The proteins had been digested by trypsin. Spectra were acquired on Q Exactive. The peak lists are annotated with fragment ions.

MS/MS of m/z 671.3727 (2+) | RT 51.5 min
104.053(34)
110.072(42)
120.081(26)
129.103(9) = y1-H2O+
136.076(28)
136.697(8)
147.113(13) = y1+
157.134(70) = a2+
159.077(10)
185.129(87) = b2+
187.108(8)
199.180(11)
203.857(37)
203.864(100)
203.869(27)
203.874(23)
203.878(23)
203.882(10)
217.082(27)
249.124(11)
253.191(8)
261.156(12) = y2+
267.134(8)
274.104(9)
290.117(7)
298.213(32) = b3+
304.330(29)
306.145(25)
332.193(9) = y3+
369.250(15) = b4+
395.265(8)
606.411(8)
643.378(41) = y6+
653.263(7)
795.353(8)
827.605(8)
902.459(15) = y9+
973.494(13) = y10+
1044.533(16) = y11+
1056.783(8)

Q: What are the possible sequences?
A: ALLAAGSDPTIANK 99%

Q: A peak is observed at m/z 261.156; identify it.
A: The annotation at m/z 261.156 is y2+, which stands for the last 2 residues (NK), charge 1+.

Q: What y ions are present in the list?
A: y1, y2, y3, y6, y9, y10 and y11.

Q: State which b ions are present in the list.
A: b2, b3 and b4.